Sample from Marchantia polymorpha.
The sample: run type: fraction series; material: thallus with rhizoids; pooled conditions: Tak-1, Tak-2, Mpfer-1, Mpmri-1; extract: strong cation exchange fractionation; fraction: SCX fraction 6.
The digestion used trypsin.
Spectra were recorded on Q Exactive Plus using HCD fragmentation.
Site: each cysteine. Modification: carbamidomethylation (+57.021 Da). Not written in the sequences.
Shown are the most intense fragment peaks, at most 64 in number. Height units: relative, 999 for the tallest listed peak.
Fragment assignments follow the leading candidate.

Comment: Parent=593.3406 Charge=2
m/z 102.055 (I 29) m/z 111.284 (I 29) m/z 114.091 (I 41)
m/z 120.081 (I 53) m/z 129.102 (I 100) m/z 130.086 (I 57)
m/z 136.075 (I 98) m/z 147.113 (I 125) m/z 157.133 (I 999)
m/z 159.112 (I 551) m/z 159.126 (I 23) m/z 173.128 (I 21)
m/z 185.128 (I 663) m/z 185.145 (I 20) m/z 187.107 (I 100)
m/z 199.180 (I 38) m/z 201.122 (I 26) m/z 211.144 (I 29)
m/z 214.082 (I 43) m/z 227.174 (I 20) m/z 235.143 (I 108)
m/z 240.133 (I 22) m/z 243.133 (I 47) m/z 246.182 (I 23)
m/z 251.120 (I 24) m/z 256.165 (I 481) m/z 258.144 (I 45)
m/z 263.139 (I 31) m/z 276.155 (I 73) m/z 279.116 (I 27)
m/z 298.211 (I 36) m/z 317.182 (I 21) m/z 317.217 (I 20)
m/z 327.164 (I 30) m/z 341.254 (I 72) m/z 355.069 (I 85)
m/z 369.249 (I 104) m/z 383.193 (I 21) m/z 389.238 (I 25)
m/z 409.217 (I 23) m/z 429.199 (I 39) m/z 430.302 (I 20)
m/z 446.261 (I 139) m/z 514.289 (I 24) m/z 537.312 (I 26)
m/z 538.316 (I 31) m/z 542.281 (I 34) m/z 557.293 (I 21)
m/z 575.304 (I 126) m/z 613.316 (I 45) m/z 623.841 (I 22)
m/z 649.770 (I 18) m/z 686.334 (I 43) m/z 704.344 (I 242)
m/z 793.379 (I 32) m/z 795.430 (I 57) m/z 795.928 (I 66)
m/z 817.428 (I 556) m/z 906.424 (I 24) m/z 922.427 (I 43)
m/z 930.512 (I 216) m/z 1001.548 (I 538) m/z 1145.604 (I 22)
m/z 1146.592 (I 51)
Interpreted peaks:
  147.11 y1
  276.16 y2
  389.24 y3
  446.26 y4
  575.30 y5
  704.34 y6
  817.43 y7
  409.22 y7++
  930.51 y8
  1001.55 y9
  185.13 b2
  256.17 b3
  369.25 b4
  129.10 y1-H2O
  130.09 y1-NH3
  258.14 y2-H2O
  557.29 y5-H2O
  686.33 y6-H2O
  157.13 a2
  341.25 a4
  199.18 int. IL-CO
  227.17 int. IL
  243.13 int. LE
  298.21 int. IAI
  429.20 int. LEEG
  102.06 imm(E)
Interpretation: AIAILEEGIEK, 99%
Elemental formula: C53H92N12O18
Theoretical neutral mass: 1184.6653 Da
Mass error: +1.2 ppm
Share of listed intensity explained: 71%
Bonds covered: 9 of 10
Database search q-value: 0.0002
Stretches of unproven order: A1-I2